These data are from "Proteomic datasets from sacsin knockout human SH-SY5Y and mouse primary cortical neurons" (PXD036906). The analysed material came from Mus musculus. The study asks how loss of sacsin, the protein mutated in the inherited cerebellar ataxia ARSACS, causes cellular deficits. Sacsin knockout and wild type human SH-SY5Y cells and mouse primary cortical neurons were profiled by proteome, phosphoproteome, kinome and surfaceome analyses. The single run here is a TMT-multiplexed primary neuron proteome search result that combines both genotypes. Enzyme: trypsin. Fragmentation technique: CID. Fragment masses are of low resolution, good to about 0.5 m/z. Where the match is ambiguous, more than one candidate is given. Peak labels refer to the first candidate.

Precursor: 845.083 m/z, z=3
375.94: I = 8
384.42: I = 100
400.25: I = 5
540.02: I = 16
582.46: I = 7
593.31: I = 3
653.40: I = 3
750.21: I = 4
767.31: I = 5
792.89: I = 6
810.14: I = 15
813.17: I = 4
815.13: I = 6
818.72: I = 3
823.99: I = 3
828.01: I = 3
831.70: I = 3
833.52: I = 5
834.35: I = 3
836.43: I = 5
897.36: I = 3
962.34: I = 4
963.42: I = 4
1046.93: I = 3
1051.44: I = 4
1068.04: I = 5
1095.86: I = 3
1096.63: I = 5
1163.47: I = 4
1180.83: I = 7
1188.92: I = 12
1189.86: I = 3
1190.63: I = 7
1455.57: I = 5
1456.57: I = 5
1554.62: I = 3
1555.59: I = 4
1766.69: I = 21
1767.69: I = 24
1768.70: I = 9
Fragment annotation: y3 +PQR 400.25, y6 +PNR 767.31, y6^2 384.42, y9^2 +VPD 540.02, y16^2 1046.93, y17^2 +V 1095.86, b7 1163.47, b9 +YE 1455.57, b10 +V 1554.62, b12 +PD 1766.69, y8-NH3 962.34, b9 13C 1456.57, b12 13C 1767.69
Proposed sequence: [TMT6plex]-LVC[Carbamidomethyl]C[Carbamidomethyl]C[Carbamidomethyl]QLYEVPDPNRPQR (0.90)
Elemental formula: C104[13C]4H174N31[15N]O32S3
Monoisotopic mass: 2532.2239 Da
Explained intensity: 58%
Cleavages seen: 7 of 17
Species: Mus musculus
Residues the ladder does not order: C3-L7, Y8-E9, P11-D12, P13-R15, P16-R18